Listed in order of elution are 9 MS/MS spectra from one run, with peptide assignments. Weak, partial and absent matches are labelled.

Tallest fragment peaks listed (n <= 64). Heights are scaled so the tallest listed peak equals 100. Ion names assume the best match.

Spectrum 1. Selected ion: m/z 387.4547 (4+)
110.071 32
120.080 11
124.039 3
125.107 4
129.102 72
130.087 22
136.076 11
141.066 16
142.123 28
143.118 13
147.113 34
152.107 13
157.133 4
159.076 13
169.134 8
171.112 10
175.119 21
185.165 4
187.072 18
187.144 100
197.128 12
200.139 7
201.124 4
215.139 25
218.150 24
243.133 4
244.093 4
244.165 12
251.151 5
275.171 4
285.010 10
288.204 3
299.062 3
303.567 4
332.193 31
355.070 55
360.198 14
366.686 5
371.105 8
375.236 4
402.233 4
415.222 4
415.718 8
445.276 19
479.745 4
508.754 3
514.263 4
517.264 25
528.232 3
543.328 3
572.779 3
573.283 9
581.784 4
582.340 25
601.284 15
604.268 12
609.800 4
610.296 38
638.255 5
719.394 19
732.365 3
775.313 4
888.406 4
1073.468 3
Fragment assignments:
| m/z | ion |
|---|---|
| 110.07 | immonium H |
| 129.10 | y1-H2O |
| 130.09 | y1-NH3 |
| 143.12 | IG-CO internal |
| 147.11 | y1 |
| 159.08 | GE-CO internal |
| 171.11 | IG internal |
| 187.07 | GE internal |
| 187.14 | a2 |
| 197.13 | b2-H2O |
| 200.14 | y2-H2O |
| 201.12 | y2-NH3 |
| 215.14 | b2 |
| 218.15 | y2 |
| 244.09 | GEG internal |
| 251.15 | HL internal |
| 275.17 | y3 |
| 332.19 | y4 |
| 360.20 | y7^2 |
| 415.72 | y8-NH3^2 |
| 445.28 | y5 |
| 508.75 | y10-NH3^2 |
| 517.26 | y10^2 |
| 572.78 | y11-H2O^2 |
| 581.78 | y11^2 |
| 582.34 | y6 |
| 601.28 | y12-H2O^2 |
| 610.30 | y12^2 |
| 719.39 | y7 |
Matches:
1. LTIGEGQ[+0.9840]QHHLGGAK - 0.60
2. LTIGEGQQ[+0.9840]HHLGGAK - 0.40
The peaks do not settle the modification site.
From protein: Fibrinogen gamma chain (FGG, P02679)

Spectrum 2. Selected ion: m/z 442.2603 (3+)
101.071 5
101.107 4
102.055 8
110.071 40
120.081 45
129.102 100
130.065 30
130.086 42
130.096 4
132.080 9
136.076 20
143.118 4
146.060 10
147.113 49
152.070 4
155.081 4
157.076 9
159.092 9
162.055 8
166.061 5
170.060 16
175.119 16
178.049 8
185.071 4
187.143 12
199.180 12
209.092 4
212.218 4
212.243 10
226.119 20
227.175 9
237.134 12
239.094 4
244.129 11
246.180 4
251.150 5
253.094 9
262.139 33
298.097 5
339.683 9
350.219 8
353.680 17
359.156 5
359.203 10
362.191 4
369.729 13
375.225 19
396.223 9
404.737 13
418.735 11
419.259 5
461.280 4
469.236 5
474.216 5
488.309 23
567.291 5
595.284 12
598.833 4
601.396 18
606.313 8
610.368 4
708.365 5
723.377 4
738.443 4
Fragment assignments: no ion series assigned
Matches: no reliable match

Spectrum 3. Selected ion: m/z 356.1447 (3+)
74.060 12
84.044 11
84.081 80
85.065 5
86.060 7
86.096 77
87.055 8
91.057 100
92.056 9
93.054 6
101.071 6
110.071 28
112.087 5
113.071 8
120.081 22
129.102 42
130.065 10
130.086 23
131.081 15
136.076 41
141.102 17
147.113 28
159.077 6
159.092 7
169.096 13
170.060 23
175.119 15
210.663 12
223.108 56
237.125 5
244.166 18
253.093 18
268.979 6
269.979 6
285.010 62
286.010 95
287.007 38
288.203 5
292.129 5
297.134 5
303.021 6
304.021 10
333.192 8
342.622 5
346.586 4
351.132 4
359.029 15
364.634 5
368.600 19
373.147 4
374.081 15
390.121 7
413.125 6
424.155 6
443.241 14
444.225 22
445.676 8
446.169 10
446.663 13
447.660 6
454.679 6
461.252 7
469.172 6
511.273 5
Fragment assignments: no ion series assigned
Matches: unknown

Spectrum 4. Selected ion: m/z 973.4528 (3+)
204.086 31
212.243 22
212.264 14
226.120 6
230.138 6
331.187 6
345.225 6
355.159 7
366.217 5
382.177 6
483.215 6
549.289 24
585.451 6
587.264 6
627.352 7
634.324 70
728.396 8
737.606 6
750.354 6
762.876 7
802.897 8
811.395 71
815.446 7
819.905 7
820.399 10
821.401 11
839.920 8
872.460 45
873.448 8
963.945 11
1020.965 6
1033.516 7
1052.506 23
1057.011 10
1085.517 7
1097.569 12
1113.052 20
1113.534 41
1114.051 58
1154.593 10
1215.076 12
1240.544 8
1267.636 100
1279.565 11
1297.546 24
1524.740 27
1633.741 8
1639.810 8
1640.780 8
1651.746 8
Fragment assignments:
| m/z | ion |
|---|---|
| 226.12 | PQ internal |
| 345.23 | y3 |
| 355.16 | SGPP[+15.9949] internal |
| 382.18 | b5-H2O |
| 549.29 | y11^2 |
| 627.35 | y6 |
| 634.32 | y13^2 |
| 728.40 | y7 |
| 762.88 | y16^2 |
| 802.90 | y17-NH3^2 |
| 811.40 | y17^2 |
| 815.45 | y8 |
| 839.92 | y18^2 |
| 872.46 | y9 |
| 1052.51 | y23^2 |
| 1097.57 | y11 |
| 1154.59 | y12 |
| 1240.54 | b15 |
| 1267.64 | y13 |
| 1279.57 | b16-H2O |
| 1524.74 | y16 |
Matches:
1. GPTGSP[+15.9949]GTSGPP[+15.9949]GSAGPP[+15.9949]GSP[+15.9949]GPQGSTGPQGIR - 0.35

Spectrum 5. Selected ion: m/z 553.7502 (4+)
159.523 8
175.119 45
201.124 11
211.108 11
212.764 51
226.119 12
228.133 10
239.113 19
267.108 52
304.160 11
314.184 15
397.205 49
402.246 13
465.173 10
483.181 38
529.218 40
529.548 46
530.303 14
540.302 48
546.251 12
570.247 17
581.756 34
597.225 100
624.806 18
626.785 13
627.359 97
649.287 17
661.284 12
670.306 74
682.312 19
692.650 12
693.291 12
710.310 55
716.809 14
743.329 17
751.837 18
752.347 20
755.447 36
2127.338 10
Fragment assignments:
| m/z | ion |
|---|---|
| 175.12 | y1 |
| 201.12 | SI internal |
| 226.12 | PQ internal |
| 228.13 | NL internal |
| 239.11 | a2 |
| 267.11 | b2 |
| 314.18 | y5^2 |
| 402.25 | y3 |
| 465.17 | b4-H2O |
| 483.18 | b4 |
| 529.22 | b13^3 |
| 529.55 | b13^3+i |
| 530.30 | y4 |
| 570.25 | y9^2 |
| 597.23 | b5 |
| 626.79 | y10^2 |
| 627.36 | y5 |
| 649.29 | y16^3 |
| 670.31 | y11^2 |
| 682.31 | a6 |
| 693.29 | b6-NH3 |
| 710.31 | b6 |
| 743.33 | y12-NH3^2 |
| 751.84 | y12^2 |
| 755.45 | y6 |
Matches:
1. HESENLYSIAC[+57.0215]DKPQQVR + a calcium ion in place of two protons (+37.947 Da) (site open) - 0.90
From protein: Collagen alpha-2(VI) chain (COL6A2, P12110)

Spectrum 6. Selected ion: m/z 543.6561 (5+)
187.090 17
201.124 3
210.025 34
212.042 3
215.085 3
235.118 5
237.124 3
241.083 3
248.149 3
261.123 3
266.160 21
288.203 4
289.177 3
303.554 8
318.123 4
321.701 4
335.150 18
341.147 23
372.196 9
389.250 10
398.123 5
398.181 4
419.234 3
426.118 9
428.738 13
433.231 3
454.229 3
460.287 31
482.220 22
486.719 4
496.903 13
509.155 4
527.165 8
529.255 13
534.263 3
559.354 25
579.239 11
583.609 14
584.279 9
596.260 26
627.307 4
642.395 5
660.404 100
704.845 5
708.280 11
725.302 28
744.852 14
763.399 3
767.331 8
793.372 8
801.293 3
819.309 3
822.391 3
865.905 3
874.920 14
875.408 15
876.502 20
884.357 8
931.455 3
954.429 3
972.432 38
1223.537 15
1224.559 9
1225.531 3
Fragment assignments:
| m/z | ion |
|---|---|
| 261.12 | b2 |
| 318.12 | y2-NH3 |
| 335.15 | y2 |
| 341.15 | PGAD internal |
| 398.18 | b3 |
| 433.23 | b7^2 |
| 454.23 | PGADL internal |
| 482.22 | y3 |
| 534.26 | b9^2 |
| 579.24 | y4-NH3 |
| 596.26 | y4 |
| 708.28 | y5-NH3 |
| 725.30 | y5 |
| 793.37 | b21^3 |
| 972.43 | y17-NH3^2 |
Matches:
1. YPHKPEIN[+0.9840]STTHPGADLQENFC[+57.0215]R isolated at M+2 - 0.80
2. YPHKPEINSTTHPGADLQ[+0.9840]ENFC[+57.0215]R isolated at M+2 - 0.05
From protein: Prothrombin (F2, P00734)

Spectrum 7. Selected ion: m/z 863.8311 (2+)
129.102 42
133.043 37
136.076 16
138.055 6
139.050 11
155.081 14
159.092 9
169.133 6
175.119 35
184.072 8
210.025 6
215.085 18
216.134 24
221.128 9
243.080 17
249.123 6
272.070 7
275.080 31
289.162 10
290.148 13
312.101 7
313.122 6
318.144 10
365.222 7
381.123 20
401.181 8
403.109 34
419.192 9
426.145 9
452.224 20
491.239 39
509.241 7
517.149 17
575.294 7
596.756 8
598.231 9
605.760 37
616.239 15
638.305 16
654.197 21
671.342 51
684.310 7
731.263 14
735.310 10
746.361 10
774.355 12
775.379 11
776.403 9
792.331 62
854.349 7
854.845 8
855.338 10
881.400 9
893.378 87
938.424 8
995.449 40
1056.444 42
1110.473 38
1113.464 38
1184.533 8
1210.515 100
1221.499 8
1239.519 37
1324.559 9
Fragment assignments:
| m/z | ion |
|---|---|
| 133.04 | immonium C(cam) |
| 136.08 | immonium Y |
| 155.08 | PG internal |
| 175.12 | y1 |
| 215.09 | a2 |
| 243.08 | b2 |
| 275.08 | C[+57.0215]N internal |
| 318.14 | PGY internal |
| 403.11 | b3 |
| 419.19 | PGYT internal |
| 491.24 | y4 |
| 517.15 | b4 |
| 596.76 | y11-H2O^2 |
| 605.76 | y11^2 |
| 654.20 | b6-NH3 |
| 735.31 | y6 |
| 792.33 | y7 |
| 893.38 | y8 |
| 1056.44 | y9 |
| 1113.46 | y10 |
| 1210.52 | y11 |
| 1324.56 | y12 |
Matches:
1. C[+39.9949]VC[+57.0215]NPGYTGEDC[+57.0215]GVR - 0.75

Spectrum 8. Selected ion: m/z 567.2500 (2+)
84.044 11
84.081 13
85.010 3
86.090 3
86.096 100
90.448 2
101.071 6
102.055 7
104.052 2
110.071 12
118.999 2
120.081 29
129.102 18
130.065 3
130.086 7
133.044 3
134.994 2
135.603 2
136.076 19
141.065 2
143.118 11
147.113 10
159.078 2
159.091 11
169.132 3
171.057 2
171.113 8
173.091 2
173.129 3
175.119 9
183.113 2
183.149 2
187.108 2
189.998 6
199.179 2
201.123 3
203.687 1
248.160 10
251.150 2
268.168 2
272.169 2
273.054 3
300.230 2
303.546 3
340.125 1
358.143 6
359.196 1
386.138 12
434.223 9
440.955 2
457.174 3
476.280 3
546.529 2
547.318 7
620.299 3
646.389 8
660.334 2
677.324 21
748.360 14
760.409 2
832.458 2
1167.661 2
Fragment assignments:
| m/z | ion |
|---|---|
| 84.04 | immonium E-H2O |
| 84.08 | immonium K-NH3 |
| 86.10 | immonium L/I |
| 102.06 | immonium E |
| 129.10 | y1-H2O |
| 130.09 | y1-NH3 |
| 147.11 | y1 |
| 159.09 | immonium W |
| 248.16 | y2 |
| 273.05 | b2 |
| 358.14 | a3 |
| 359.20 | y3-H2O |
| 386.14 | b3 |
| 434.22 | y4 |
| 457.17 | b4 |
| 620.30 | y5 |
| 677.32 | y6 |
| 748.36 | y7 |
Matches:
1. C[+39.9949]EIAGWGETK - 0.75

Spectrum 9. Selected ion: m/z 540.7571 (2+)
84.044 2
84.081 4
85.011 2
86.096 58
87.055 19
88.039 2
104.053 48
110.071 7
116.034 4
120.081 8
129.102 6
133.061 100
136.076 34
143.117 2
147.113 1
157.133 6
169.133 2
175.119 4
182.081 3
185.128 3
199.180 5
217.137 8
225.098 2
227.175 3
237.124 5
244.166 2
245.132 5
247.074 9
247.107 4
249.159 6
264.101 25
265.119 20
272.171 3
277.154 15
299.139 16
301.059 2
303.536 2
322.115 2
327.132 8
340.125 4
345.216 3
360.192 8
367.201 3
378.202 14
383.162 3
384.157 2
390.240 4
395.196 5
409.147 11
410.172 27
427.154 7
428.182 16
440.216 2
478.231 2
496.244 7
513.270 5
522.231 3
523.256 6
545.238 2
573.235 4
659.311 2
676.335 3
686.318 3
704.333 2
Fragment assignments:
| m/z | ion |
|---|---|
| 86.10 | immonium L/I |
| 87.06 | immonium N |
| 104.05 | immonium M |
| 116.03 | y1-NH3 |
| 133.06 | y1 |
| 136.08 | immonium Y |
| 199.18 | LI-CO internal |
| 217.14 | IM-CO internal |
| 227.18 | LI internal |
| 237.12 | YT-CO internal |
| 245.13 | IM internal |
| 247.07 | y2-NH3 |
| 247.11 | YT-H2O internal |
| 249.16 | YL-CO internal |
| 264.10 | y2 |
| 265.12 | YT internal |
| 277.15 | YL internal |
| 299.14 | a2 |
| 327.13 | b2 |
| 360.19 | TYL-H2O internal |
| 378.20 | TYL internal |
| 390.24 | YLI internal |
| 410.17 | b3-H2O |
| 428.18 | b3 |
| 573.24 | b4-H2O |
| 676.34 | a5 |
| 686.32 | b5-H2O |
| 704.33 | b5 |
Matches:
1. YYTYLIMN - 0.95
Error: -0.1 ppm
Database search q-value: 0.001
From protein: Complement C3 (C3, P01024)

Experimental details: In terms of species, the sample is from Homo sapiens. Recorded for this sample: material: aortic valve leaflet; extract: 4 M guanidine hydrochloride extract (core matrisome), deglycosylated. Protease: trypsin. Acquired on Q Exactive HF with HCD.